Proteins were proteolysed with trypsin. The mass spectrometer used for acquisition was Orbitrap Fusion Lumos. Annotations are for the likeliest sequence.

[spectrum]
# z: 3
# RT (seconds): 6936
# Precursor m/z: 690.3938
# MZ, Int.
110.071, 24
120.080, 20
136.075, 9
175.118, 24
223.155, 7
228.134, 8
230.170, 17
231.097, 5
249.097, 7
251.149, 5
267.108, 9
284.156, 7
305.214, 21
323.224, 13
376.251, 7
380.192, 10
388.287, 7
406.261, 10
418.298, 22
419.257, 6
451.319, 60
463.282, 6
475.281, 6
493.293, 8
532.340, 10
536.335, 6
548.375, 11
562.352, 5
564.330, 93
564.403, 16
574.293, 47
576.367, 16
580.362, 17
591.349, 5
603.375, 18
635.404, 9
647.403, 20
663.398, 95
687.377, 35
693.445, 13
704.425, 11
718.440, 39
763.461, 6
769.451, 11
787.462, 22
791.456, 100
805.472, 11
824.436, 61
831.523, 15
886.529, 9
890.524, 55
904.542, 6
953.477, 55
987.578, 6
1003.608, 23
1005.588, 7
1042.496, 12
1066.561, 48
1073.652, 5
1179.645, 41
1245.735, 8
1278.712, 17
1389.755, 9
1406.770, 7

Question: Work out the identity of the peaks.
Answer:
175.118,y1
574.293,y5
687.377,y6
824.436,y7
953.477,y8
1066.561,y9
1179.645,y10
1278.712,y11
1406.770,y12
406.261,b1
493.293,b2
564.330,b3
663.398,b4
791.456,b5
890.524,b6
1003.608,b7
1245.735,b9
1389.755,y12-NH3
475.281,b2-H2O
536.335,a3
635.404,a4
763.461,a5
223.155,internal HI-CO
228.134,internal VQ
249.097,internal EH-H2O
251.149,internal HI
267.108,internal EH
380.192,internal IEH
110.071,imm. H
305.214,cleaved tag

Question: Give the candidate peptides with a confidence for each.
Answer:
1) [TMTpro]-TSAVQVLIEHIGNLDR (confidence 99%)